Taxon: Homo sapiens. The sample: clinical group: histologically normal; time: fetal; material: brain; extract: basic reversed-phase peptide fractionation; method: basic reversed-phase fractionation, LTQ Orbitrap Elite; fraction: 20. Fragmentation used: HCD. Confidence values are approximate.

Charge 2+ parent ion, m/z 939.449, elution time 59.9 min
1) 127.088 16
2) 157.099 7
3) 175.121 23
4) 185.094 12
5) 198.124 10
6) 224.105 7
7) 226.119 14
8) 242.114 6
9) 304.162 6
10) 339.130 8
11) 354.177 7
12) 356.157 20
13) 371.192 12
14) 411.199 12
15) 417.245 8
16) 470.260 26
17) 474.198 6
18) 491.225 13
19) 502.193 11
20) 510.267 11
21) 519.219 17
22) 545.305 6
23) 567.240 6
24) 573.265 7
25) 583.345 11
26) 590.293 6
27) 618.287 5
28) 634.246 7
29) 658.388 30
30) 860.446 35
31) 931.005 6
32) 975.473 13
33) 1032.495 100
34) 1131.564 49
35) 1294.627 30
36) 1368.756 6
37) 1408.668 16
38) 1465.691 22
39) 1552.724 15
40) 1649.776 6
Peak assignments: y1 +R at 175.121, y2 +E at 304.162, y3 +L at 417.245, y4 +Q at 545.305, y5 +L at 658.388, y7 +SD at 860.446, y8 +D at 975.473, y9 +G at 1032.495, y10 +V at 1131.564, y11 +Y at 1294.627, y12 +N at 1408.668, y13 +G at 1465.691, y14 +S at 1552.724, y15 +P at 1649.776, b6-NH3 at 567.240, internal VG at 157.099, internal PS at 185.094, internal PSG-H2O at 224.105, internal PSG at 242.114, internal PSGN at 356.157, internal QLE at 371.192, internal DLQL at 470.260, internal PSGNY at 519.219, internal PSGNYV at 618.287
Top hit: IDPSGNYVGDSDLQLER
Certainty: 0.99
Lower-ranked matches: none found
Mods: none | Chemical formula: C79H124N22O31 | Calculated monoisotopic mass: 1876.8803 Da | Explained intensity: 76% | Source protein: Tubulin beta-3 chain (TUBB3, Q13509) | Position in protein: 30-46 | Taxon: Homo sapiens | Precursor neutral mass: 1876.883 Da